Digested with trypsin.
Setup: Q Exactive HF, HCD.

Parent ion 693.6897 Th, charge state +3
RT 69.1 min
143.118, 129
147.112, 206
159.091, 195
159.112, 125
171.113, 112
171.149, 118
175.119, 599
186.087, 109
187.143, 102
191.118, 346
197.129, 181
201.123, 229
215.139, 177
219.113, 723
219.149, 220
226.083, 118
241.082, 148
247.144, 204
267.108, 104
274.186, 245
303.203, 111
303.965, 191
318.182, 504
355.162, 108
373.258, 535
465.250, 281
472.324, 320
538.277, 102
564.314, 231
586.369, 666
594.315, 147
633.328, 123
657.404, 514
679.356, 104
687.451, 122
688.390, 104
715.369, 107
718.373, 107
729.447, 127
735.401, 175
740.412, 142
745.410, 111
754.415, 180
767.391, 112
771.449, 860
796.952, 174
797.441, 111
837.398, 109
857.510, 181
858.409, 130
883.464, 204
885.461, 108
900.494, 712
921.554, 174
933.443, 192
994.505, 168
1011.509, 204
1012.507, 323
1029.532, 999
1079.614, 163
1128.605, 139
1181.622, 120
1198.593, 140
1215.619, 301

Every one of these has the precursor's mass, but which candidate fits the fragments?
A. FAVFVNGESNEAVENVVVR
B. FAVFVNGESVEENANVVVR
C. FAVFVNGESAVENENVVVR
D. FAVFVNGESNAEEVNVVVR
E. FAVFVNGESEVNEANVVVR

Option B: FAVFVNGESVEENANVVVR. Ion types: b and y; matched: 11 for A, 15 for B, 11 for C, 11 for D and 13 for E.

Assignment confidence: 0.99
Annotated peaks: 175.12 [y1] | 274.19 [y2] | 373.26 [y3] | 472.32 [y4] | 586.37 [y5] | 657.40 [y6] | 771.45 [y7] | 900.49 [y8] | 1029.53 [y9] | 1128.61 [y10] | 1215.62 [y11] | 219.11 [b2] | 318.18 [b3] | 465.25 [b4] | 564.31 [b5] | 754.42 [y7-NH3] | 883.46 [y8-NH3] | 1012.51 [y9-NH3] | 1198.59 [y11-NH3] | 933.44 [b9-H2O] | 191.12 [a2] | 143.12 [int AV-CO] | 171.11 [int AV] | 186.09 [int NA] | 219.15 [int VF-CO] | 247.14 [int VF]